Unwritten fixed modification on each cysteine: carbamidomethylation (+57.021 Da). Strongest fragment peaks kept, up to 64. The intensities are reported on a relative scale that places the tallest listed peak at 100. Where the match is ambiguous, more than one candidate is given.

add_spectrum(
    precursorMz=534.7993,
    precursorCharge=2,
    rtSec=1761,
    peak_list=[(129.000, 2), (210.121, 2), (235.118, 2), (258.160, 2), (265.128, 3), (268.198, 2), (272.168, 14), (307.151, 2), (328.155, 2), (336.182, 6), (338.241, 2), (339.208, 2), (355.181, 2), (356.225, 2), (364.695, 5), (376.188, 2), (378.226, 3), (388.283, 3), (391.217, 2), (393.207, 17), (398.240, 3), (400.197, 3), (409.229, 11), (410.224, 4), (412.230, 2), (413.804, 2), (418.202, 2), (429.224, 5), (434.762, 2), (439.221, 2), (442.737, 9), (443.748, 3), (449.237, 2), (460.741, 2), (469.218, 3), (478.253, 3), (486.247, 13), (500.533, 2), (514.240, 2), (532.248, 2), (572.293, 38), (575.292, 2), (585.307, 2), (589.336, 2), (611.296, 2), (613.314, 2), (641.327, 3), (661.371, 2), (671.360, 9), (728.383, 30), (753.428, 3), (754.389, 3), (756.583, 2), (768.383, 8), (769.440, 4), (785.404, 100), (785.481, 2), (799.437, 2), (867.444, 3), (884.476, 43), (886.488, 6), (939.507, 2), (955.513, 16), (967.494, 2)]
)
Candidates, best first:
1) LAVGGVYHPR (0.99)
Calculated monoisotopic mass: 1067.5876 Da; Backbone bonds with an ion: 8 of 9; Taxon: Homo sapiens; Measured neutral mass: 1067.584 Da; Peptide ends: one end was not made by the enzyme
Peaks accounted for: 272.168 [y2] | 409.229 [y3] | 572.293 [y4] | 671.360 [y5] | 336.182 [y5²⁺] | 728.383 [y6] | 364.695 [y6²⁺] | 785.404 [y7] | 393.207 [y7²⁺] | 884.476 [y8] | 442.737 [y8²⁺] | 955.513 [y9] | 478.253 [y9²⁺] | 398.240 [b5] | 391.217 [y3-H2O] | 768.383 [y7-NH3] | 867.444 [y8-NH3] | 235.118 [int. HP] | 400.197 [int. VYH]

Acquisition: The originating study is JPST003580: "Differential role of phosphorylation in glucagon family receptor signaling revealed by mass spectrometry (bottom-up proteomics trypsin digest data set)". Species of origin: Homo sapiens. Sample details: strain: FreeStyle 293-F; material: cells; treatment: biotinylated GCGR agonist; dose: 1 µM; time: 10 min. Protein cleavage by trypsin.